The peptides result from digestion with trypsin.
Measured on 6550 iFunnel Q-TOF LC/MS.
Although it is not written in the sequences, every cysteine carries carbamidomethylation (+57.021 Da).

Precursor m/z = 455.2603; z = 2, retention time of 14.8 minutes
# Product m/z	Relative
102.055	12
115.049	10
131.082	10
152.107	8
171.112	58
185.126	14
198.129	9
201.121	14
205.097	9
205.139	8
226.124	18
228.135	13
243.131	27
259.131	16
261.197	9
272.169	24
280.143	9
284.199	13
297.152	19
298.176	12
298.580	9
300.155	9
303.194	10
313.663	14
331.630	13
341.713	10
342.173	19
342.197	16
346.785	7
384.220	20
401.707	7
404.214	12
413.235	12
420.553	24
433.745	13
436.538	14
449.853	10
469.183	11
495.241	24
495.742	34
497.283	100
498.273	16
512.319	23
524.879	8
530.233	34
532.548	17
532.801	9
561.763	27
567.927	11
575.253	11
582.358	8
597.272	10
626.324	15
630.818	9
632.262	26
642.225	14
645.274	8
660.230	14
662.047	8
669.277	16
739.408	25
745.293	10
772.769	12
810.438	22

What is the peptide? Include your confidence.
VAIEPGAPR (very high, 99%)

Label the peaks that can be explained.
102.055 -> Imm-E, 171.112 -> b2, 272.169 -> y2, 284.199 -> b3, 313.663 -> y6²⁺, 413.235 -> b4, 497.283 -> y5, 626.324 -> y6, 739.408 -> y7, 810.438 -> y8

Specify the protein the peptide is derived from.
Sorbitol dehydrogenase (SORD, Q00796), residues 92 to 100.

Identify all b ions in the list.
b2, b3 and b4.

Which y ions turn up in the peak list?
y2, y5, y6, y7 and y8.

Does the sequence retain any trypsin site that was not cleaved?
No missed sites.